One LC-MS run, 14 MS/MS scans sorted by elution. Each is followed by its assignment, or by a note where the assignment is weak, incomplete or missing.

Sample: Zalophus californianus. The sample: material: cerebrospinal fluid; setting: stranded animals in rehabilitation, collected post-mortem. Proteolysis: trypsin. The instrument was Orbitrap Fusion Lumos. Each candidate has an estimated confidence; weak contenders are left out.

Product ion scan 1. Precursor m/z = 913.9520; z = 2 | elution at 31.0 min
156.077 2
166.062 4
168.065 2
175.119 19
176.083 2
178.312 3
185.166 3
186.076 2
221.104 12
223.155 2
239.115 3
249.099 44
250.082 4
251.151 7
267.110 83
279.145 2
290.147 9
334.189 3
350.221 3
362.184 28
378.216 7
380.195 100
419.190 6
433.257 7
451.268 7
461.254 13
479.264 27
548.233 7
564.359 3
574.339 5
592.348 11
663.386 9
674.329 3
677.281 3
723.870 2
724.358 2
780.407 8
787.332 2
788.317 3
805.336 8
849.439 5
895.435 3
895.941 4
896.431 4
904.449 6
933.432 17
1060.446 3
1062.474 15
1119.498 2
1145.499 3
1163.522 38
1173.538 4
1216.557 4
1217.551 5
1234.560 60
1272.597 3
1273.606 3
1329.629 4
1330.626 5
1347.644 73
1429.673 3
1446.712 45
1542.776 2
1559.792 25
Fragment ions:
y1	175.119
y2	290.147
y3	419.190
y4	548.233
y5	677.281
y6	805.336
y7	933.432
y8	1062.474
y9	1163.522
y10	1234.560
y11	1347.644
y11++	674.329
y12	1446.712
y13	1559.792
y13++	780.407
b2	267.110
b3	380.195
b4	479.264
b5	592.348
b6	663.386
y6-H2O	787.332
y6-NH3	788.317
y10-H2O	1216.557
y11-H2O	1329.629
y11-NH3	1330.626
y13-NH3	1542.776
b2-H2O	249.099
b3-H2O	362.184
b4-H2O	461.254
b5-H2O	574.339
a2	239.115
a4	451.268
precursor-H2O++	904.449
int(HL-CO)	223.155
int(HL)	251.151
int(HLV)	350.221
y10-H2O iso1	1217.551
Peptide call: EHLVLATEKQEEEDR picked at isotope +1
Estimated confidence: 99%
Alternative assignments: none close
Theoretical neutral mass: 1824.8854 Da; Organism: Zalophus californianus; Residues the ladder does not order: E1-H2

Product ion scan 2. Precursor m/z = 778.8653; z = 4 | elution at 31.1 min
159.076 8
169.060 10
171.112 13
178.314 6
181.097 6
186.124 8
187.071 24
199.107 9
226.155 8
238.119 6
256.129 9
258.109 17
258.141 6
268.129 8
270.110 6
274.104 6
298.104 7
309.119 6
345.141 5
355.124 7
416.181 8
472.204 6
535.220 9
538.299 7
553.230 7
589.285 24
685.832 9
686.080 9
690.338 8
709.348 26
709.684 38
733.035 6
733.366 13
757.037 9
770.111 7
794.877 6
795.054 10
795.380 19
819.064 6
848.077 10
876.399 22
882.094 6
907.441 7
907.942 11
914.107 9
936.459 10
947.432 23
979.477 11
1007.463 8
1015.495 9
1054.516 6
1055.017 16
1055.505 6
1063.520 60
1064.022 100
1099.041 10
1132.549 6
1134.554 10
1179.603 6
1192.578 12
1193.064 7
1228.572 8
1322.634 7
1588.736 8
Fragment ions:
y5	589.285
y6	690.338
y8	876.399
y9	947.432
y11	1132.549
y15	1588.736
y15++	794.877
y17++	907.441
y19++	979.477
y21++	1063.520
y21+++	709.348
y22++	1099.041
y22+++	733.035
y23++	1134.554
y24+++	795.054
b2	187.071
y2-H2O	258.141
y21-H2O++	1054.516
y21-NH3++	1055.017
b2-H2O	169.060
b3-H2O	298.104
b4-H2O	355.124
b6-H2O	553.230
a2	159.076
int(PT-CO)	171.112
int(PT-H2O)	181.097
int(GK)	186.124
int(PT)	199.107
int(PK)	226.155
int(GPT-H2O)	238.119
int(GPT)	256.129
int(ADA)	258.109
int(SAD)	274.104
int(SADA)	345.141
int(PTSAD)	472.204
int(PASGPK)	538.299
y21+++ iso1	709.684
y22+++ iso1	733.366
y15++ iso1	795.380
y17++ iso1	907.942
y21++ iso1	1064.022
Peptide call: EGEGPTSADAAPASGPKPEETGKAGETPSEEK picked at isotope +1
Estimated confidence: 90%
Alternative assignments: none close
Theoretical neutral mass: 3110.4164 Da; Organism: Zalophus californianus; Residues the ladder does not order: E1-G2, E3-A8, P12-A13, S14-G15, P16-K17, P18-T21, G22-K23, G25-E26, P28-K32

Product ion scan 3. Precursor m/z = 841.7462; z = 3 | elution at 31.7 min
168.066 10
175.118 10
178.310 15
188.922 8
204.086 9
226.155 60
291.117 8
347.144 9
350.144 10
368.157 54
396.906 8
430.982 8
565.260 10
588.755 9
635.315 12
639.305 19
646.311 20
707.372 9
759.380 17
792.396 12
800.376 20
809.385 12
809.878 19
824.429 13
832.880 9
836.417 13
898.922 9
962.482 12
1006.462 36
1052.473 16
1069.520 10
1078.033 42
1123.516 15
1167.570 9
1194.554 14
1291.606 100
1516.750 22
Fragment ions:
y1	175.118
y7	707.372
y8	836.417
y10	1052.473
y11	1123.516
y12	1194.554
y13	1291.606
y13++	646.311
y15	1516.750
y22++	1078.033
b3	368.157
b6	635.315
b10	1006.462
y22-NH3++	1069.520
b3-H2O	350.144
int(PK)	226.155
Peptide call: TEHPGIGEGQPKPAASEEASSTSVR picked at isotope +1
Estimated confidence: 90%
Alternative assignments: none close
Theoretical neutral mass: 2521.2045 Da; Organism: Zalophus californianus; Residues the ladder does not order: T1-H3, P4-I6, G7-Q10, P11-K12, S16-E17, A19-V24

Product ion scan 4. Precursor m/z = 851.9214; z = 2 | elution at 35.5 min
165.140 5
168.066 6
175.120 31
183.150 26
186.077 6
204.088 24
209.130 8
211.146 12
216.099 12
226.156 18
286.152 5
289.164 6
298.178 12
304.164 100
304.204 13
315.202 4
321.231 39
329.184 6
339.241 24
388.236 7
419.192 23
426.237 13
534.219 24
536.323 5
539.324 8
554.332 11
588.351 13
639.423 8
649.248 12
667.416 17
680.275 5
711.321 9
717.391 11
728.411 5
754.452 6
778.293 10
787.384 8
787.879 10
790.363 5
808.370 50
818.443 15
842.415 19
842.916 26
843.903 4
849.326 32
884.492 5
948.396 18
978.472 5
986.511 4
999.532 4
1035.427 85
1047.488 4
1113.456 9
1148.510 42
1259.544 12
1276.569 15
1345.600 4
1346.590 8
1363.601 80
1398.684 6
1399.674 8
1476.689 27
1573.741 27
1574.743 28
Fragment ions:
y1	175.120
y2	304.164
y3	419.192
y4	534.219
y5	649.248
y6	778.293
y7	849.326
y8	948.396
y9	1035.427
y10	1148.510
y11	1276.569
y12	1363.601
y13	1476.689
y14	1573.741
b2	226.156
b3	339.241
b5	554.332
b6	667.416
b7	754.452
b13	1398.684
y2-H2O	286.152
y11-NH3	1259.544
y12-H2O	1345.600
y12-NH3	1346.590
b2-NH3	209.130
b3-H2O	321.231
b5-H2O	536.323
a6	639.423
precursor-H2O++	842.415
precursor-NH3++	842.916
int(PI-CO)	183.150
int(PI)	211.146
int(SQ)	216.099
int(PIS)	298.178
int(ISQ)	329.184
int(PISQ)	426.237
int(PISQI)	539.324
y14 iso1	1574.743
Peptide call: KPISQISVAEDDDER picked at isotope +1
Estimated confidence: 99%
Alternative assignments: none close
Theoretical neutral mass: 1700.8217 Da; Residues the ladder does not order: none

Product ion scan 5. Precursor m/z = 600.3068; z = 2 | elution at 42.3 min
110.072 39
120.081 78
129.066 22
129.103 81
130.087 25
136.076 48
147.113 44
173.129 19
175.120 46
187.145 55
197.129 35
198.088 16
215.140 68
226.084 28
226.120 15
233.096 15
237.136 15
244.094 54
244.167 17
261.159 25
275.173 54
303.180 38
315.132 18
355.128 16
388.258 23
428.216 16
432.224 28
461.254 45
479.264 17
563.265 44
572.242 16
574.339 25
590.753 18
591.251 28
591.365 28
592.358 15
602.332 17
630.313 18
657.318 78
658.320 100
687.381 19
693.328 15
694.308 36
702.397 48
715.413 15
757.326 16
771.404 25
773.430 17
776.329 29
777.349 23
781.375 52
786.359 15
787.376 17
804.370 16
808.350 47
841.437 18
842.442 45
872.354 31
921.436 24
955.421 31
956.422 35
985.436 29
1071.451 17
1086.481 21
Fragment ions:
y1	175.120
y5	657.318
y7	841.437
b3	244.094
b5	428.216
b3-H2O	226.084
y5 iso1	658.320
y7 iso1	842.442
Peptide call: GGEIAIPC[Carbamidomethyl]QPR picked at isotope +2
Estimated confidence: 70%
Alternative assignments: none close

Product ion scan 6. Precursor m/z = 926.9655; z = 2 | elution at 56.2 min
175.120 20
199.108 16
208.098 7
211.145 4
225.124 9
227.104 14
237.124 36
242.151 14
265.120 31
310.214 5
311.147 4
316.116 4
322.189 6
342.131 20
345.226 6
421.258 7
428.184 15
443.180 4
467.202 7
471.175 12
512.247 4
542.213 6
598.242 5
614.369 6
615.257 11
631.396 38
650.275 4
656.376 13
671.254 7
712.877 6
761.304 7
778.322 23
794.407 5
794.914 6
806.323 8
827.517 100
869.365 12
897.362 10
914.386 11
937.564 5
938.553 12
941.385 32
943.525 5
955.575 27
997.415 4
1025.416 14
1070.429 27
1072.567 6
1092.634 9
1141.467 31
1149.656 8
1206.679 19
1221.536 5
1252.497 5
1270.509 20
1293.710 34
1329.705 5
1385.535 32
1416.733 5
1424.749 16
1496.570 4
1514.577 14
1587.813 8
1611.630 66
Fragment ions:
y1	175.120
y2	322.189
y3	421.258
y5	631.396
y7	827.517
y8	955.575
y9	1092.634
y10	1149.656
y11	1206.679
y12	1293.710
y13	1424.749
y13++	712.877
y14	1587.813
y14++	794.407
b2	265.120
b3	428.184
b8	897.362
b9	1025.416
b11	1221.536
y5-NH3	614.369
y8-NH3	938.553
a2	237.124
a8	869.365
int(PI)	211.145
int(VPI)	310.214
y14++ iso1	794.914
Peptide call: TYYMSGGHQPVPIVFR picked at isotope +1
Estimated confidence: 99%
Alternative assignments: none close
Theoretical neutral mass: 1850.9138 Da; Residues the ladder does not order: T1-Y2, P10-V11, P12-I13

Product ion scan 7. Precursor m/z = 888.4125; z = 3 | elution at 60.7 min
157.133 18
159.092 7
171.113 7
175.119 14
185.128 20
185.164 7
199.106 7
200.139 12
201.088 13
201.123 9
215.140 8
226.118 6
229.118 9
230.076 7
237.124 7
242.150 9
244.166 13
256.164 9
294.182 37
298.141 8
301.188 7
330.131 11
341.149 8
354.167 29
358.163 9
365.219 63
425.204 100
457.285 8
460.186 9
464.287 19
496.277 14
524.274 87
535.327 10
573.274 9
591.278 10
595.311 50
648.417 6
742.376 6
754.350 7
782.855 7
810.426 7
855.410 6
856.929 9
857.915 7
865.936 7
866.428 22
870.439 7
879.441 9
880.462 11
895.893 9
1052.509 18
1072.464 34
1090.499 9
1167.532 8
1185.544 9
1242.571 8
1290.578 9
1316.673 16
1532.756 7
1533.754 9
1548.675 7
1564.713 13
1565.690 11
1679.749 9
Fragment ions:
y3	301.188
y4	457.285
y7	866.428
y9	1052.509
y10	1167.532
y13++	754.350
y14	1564.713
y14++	782.855
y15	1679.749
b2	185.128
b3	256.164
b7	742.376
y7-NH3++	425.204
y16-NH3++	895.893
b6-H2O	595.311
a2	157.133
int(AEE)	330.131
int(PNE)	341.149
int(EEV)	358.163
Peptide call: ALAEEVEIQDGPNEDGEMFMRPGK picked at isotope +1
Estimated confidence: 90%
Alternative assignments: none close
Theoretical neutral mass: 2661.2051 Da; Organism: Zalophus californianus; Residues the ladder does not order: A1-L2, E4-E7, I8-Q9, P12-E14, G16-E17, M18-M20, P22-K24

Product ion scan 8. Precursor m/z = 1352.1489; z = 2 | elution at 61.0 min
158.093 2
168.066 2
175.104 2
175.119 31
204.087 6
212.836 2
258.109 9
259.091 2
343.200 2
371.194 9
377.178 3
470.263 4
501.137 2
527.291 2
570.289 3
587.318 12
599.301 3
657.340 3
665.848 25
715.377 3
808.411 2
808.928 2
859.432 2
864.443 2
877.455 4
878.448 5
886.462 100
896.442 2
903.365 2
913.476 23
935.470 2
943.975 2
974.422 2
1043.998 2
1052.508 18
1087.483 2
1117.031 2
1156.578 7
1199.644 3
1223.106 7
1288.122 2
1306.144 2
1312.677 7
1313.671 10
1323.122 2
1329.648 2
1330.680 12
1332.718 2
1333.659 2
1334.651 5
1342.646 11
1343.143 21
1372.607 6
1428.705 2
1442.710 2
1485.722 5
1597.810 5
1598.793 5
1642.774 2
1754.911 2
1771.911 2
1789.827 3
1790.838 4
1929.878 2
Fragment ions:
y1	175.119
y3	377.178
y5	587.318
y6	715.377
y8	913.476
y11	1330.680
y14++	808.411
y16	1771.911
y16++	886.462
y17++	943.975
y19++	1052.508
y20++	1117.031
y22++	1223.106
y24++	1323.122
b3	258.109
b4	371.194
b5	470.263
b6	599.301
b11	1087.483
b14	1372.607
b17	1789.827
y1-NH3	158.093
y5-NH3	570.289
y8-NH3	896.442
y11-H2O	1312.677
y11-NH3	1313.671
y12-NH3	1428.705
y13-NH3	1485.722
y14-H2O	1597.810
y14-NH3	1598.793
y16-NH3	1754.911
y16-H2O++	877.455
y17-NH3++	935.470
y19-NH3++	1043.998
a4	343.200
precursor-H2O++	1342.646
precursor-NH3++	1343.143
b17 iso1	1790.838
Peptide call: GAELVEGC[Carbamidomethyl]DGVLGDNFRPTQPLSDR picked at isotope +1
Estimated confidence: 99%
Alternative assignments: none close
Theoretical neutral mass: 2701.2766 Da; Organism: Zalophus californianus; Residues the ladder does not order: A2-E3, G7-C8, G10-V11, L12-D14, N15-R17, P18-T19, P21-L22, S23-D24

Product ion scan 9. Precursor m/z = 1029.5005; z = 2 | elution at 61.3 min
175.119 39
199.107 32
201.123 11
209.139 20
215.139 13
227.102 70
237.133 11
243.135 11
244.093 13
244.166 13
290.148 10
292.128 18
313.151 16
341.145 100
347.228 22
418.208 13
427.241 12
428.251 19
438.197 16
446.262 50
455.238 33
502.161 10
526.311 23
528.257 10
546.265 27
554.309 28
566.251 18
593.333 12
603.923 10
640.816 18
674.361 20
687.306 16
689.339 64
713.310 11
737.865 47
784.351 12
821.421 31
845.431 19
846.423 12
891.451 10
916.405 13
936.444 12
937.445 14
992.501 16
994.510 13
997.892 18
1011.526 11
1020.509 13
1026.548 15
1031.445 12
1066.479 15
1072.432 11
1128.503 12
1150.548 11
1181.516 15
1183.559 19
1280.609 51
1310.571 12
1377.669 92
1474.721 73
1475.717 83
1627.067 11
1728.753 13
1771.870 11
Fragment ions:
y3	347.228
y8	891.451
y9	1020.509
y10	1183.559
y11	1280.609
y11++	640.816
y12	1377.669
y12++	689.339
y13	1474.721
y13++	737.865
b2	243.135
y6-NH3	674.361
b5-NH3	566.251
a2	215.139
int(PEN)	341.145
int(PENP)	438.197
int(PPPYEE)	713.310
y13 iso1	1475.717
Peptide call: LEPENPPPYEEAMNVSLK picked at isotope +1
Estimated confidence: 85%
Alternative assignments: none close
Theoretical neutral mass: 2055.9823 Da; Organism: Zalophus californianus; Residues the ladder does not order: L1-E2, P3-N5, E11-V15, S16-K18

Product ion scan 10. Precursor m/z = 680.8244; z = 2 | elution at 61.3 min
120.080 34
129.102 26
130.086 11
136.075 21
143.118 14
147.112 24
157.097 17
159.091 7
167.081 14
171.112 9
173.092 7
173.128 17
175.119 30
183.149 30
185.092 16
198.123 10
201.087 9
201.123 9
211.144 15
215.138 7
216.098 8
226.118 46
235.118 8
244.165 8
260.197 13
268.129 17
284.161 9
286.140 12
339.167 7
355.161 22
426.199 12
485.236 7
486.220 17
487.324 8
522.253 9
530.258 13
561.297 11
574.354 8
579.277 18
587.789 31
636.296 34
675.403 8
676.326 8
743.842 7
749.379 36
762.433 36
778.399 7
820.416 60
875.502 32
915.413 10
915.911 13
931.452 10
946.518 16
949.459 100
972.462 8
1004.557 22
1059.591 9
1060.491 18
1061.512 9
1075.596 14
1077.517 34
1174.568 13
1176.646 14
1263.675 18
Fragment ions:
y1	175.119
y4	522.253
y5	636.296
y6	749.379
y7	820.416
y8	949.459
y9	1077.517
y10	1174.568
y10++	587.789
y8-H2O	931.452
y9-NH3	1060.491
y9-H2O++	530.258
y10-NH3++	579.277
int(PQE)	355.161
int(PQEA)	426.199
Peptide call: ADPQEAINCLMR
Estimated confidence: 99%
Alternative assignments: none close
Theoretical neutral mass: 1359.6275 Da; Precursor error: +5.0 ppm; Organism: Zalophus californianus; Residues the ladder does not order: A1-D2, C9-M11

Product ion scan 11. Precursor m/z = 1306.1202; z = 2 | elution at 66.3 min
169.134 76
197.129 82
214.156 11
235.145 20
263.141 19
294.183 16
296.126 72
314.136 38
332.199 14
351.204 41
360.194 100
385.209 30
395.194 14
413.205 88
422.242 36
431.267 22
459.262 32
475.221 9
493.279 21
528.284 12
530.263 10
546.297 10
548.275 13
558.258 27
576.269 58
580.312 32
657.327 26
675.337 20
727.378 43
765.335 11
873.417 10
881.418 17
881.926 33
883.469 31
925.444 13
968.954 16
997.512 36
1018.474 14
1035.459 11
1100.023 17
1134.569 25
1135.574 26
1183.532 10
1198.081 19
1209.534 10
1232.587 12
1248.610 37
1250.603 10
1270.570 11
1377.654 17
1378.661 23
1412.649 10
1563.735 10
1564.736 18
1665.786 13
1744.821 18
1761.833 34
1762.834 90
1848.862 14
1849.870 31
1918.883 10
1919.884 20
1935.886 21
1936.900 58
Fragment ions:
y2	294.183
y3	351.204
y4	422.242
y5	493.279
y6	580.312
y7	727.378
y9	883.469
y10	997.512
y11	1134.569
y13	1378.661
y14	1564.736
y15	1665.786
y16	1762.834
y16++	881.926
y17	1849.870
y17++	925.444
y18	1936.900
y18++	968.954
y19++	1018.474
y20++	1100.023
y22++	1198.081
y23++	1248.610
b3	314.136
b4	413.205
b5	576.269
b6	675.337
y12-NH3	1232.587
y16-H2O	1744.821
y16-NH3++	873.417
y18-H2O	1918.883
y18-NH3	1919.884
b3-H2O	296.126
b4-H2O	395.194
b5-H2O	558.258
b6-H2O	657.327
a4	385.209
a5	548.275
int(PV-CO)	169.134
int(PV)	197.129
int(VY-CO)	235.145
int(VY)	263.141
int(PVY)	360.194
int(PVYV)	459.262
int(PVYVS)	546.297
y11 iso1	1135.574
Peptide call: DTPVYVSSPTWEN[Deamidated]HNGVFSAAGFK
Estimated confidence: 80%
Alternative assignments: DTPVYVSSPTWENHNGVFSAAGFK picked at isotope +1 [10%]
Organism: Zalophus californianus

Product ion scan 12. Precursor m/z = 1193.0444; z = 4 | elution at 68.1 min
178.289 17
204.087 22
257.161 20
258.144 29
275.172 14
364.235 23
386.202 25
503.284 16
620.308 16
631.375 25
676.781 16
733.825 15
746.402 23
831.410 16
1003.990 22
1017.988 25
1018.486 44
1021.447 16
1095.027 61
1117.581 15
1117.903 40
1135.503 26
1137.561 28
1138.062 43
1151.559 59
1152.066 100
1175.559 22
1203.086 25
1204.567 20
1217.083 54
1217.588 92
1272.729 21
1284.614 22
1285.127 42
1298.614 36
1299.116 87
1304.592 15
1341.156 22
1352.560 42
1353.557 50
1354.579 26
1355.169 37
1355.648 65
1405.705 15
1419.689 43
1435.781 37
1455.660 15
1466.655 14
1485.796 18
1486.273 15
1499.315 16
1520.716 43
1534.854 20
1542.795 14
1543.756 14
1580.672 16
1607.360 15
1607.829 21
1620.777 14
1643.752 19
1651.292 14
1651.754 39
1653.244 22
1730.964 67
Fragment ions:
y2	275.172
y4	503.284
y5	631.375
y6	746.402
y8	1021.447
y9	1135.503
y11	1352.560
y11++	676.781
y13	1580.672
b5	620.308
b10	1175.559
b11	1304.592
b17++	1017.988
b19++	1095.027
b20++	1151.559
b21++	1217.083
b22++	1298.614
b23++	1355.169
b24++	1419.689
b26++	1520.716
b28++	1651.754
y2-H2O	257.161
y2-NH3	258.144
y3-H2O	386.202
b14-NH3	1643.752
b17++ iso1	1018.486
b20++ iso1	1152.066
b21++ iso1	1217.588
b22++ iso1	1299.116
y11 iso1	1353.557
Peptide call: TNTFRPTMPEEVTRPNYPGIMYLQ[Deamidated]SDFDLGC[Carbamidomethyl]NC[Carbamidomethyl]DDKVEQK picked at isotope +2
Estimated confidence: 75%
Alternative assignments: TNTFRPTMPEEVTRPN[Deamidated]YPGIMYLQSDFDLGC[Carbamidomethyl]NC[Carbamidomethyl]DDKVEQK picked at isotope +2 [10%]
Organism: Zalophus californianus

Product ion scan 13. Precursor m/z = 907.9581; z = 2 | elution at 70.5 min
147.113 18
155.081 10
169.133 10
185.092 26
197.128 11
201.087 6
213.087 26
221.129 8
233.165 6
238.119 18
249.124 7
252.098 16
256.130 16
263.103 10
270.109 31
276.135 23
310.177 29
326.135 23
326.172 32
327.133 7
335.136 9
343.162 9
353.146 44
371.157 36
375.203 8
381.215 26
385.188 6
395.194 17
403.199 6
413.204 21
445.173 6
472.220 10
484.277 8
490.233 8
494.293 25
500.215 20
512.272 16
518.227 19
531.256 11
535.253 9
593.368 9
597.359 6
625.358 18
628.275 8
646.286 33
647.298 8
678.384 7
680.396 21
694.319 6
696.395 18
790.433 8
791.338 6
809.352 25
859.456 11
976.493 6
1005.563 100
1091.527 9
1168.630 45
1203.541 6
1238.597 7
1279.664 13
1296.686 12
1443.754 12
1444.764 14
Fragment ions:
y1	147.113
y2	310.177
y3	381.215
y4	494.293
y5	593.368
y6	680.396
y9	1005.563
y10	1168.630
y11	1296.686
y12	1443.754
b2	213.087
b3	270.109
b4	371.157
b5	518.227
b6	646.286
b7	809.352
y11-NH3	1279.664
b3-H2O	252.098
b4-H2O	353.146
b5-H2O	500.215
b6-H2O	628.275
b7-H2O	791.338
b11-H2O	1203.541
a2	185.092
a4	343.162
a5	490.233
int(PG)	155.081
int(PV-CO)	169.133
int(PV)	197.128
int(TF-CO)	221.129
int(PGT-H2O)	238.119
int(TF)	249.124
int(PGT)	256.130
int(FQ)	276.135
int(PVE)	326.172
int(PGTF)	403.199
int(PVES)	413.204
int(PVESV)	512.272
int(PGTFQ)	531.256
int(PVESVL)	625.358
int(PGTFQY)	694.319
y12 iso1	1444.764
Peptide call: DPGTFQYPVESVLAYK picked at isotope +1
Estimated confidence: 99%
Alternative assignments: none close
Theoretical neutral mass: 1812.8934 Da; Organism: Zalophus californianus; Residues the ladder does not order: D1-P2, P8-E10

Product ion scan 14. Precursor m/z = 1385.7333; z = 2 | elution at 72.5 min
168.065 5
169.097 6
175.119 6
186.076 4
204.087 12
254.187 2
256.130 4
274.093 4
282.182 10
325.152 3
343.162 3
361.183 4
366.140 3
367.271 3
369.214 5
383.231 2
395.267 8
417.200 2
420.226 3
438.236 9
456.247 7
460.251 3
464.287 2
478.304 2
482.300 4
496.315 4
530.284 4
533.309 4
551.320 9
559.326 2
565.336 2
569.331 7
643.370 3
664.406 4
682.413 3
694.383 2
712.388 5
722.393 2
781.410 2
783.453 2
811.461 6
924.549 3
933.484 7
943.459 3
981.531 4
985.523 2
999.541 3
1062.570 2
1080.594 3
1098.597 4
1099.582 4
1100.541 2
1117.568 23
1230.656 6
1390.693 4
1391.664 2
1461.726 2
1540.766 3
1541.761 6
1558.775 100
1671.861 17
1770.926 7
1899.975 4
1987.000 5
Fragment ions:
y1	175.119
y3	361.183
y4	460.251
y5	559.326
y6	722.393
y8	933.484
y10	1117.568
y11	1230.656
y12	1390.693
y13	1461.726
y14	1558.775
y15	1671.861
y16	1770.926
y17	1899.975
y18	1987.000
b5	456.247
b6	569.331
b7	682.413
b8	783.453
b10	999.541
b11	1098.597
y10-NH3	1100.541
y14-H2O	1540.766
y14-NH3	1541.761
b5-H2O	438.236
b6-H2O	551.320
b7-H2O	664.406
b10-H2O	981.531
b11-H2O	1080.594
int(PA)	169.097
int(SPA)	256.130
int(PAI)	282.182
int(SSPA)	343.162
int(SPAI)	369.214
int(PAII)	395.267
int(TSEV)	417.200
int(PAIIT)	496.315
Peptide call: LSSPAIITSEVIPAC[Carbamidomethyl]LPSPNYVVADR picked at isotope +1
Estimated confidence: 99%
Alternative assignments: none close
Theoretical neutral mass: 2768.4419 Da; Organism: Zalophus californianus; Residues the ladder does not order: L1-A5, P17-S18, P19-N20, A24-D25